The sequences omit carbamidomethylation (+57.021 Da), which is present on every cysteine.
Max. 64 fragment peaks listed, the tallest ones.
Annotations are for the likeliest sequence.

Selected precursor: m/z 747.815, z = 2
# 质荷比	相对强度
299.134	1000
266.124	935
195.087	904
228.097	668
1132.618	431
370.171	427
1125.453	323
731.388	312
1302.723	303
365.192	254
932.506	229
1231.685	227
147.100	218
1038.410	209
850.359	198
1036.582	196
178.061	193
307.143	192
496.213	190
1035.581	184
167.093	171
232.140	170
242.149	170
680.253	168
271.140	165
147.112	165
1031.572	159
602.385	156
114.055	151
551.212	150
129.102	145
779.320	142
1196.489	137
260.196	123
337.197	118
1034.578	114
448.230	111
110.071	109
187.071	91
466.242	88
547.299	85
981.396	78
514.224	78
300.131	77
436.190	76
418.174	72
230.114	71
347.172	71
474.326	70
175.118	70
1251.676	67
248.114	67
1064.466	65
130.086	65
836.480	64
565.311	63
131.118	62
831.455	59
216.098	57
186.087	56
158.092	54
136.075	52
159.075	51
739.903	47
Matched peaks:
114.055 → b(1)
129.102 → y(1)-H2O
130.086 → y(1)-NH3
147.112 → y(1)
216.098 → ASG internal
228.097 → b(2)
230.114 → AAS internal
271.140 → a(3)
299.134 → b(3)
307.143 → y(2)
370.171 → b(4)
418.174 → y(3)-H2O
436.190 → y(3)
496.213 → b(6)-H2O
514.224 → b(6)
551.212 → y(4)
680.253 → y(5)
779.320 → y(6)
850.359 → y(7)
981.396 → y(8)
1125.453 → y(10)
1196.489 → y(11)
Sequence: [Acetyl]-ANAASGMAVEDECK
P(correct): 99%
Elemental formula: C58H95N17O25S2
Calculated mass: 1493.6126 Da
Explained intensity: 39%
Backbone bonds with an ion: 12 of 13
Neutral mass: 1493.615 Da

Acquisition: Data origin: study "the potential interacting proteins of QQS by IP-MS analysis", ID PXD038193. The analysed material came from Arabidopsis thaliana. Conditions of this sample: material: anthers; time: flower stage 12-15; genotype: QQS overexpression (35S:QQS-GFP); extract: anti-GFP immunoprecipitation. Proteins were digested with trypsin. Note that the data were acquired on LTQ with HCD fragmentation.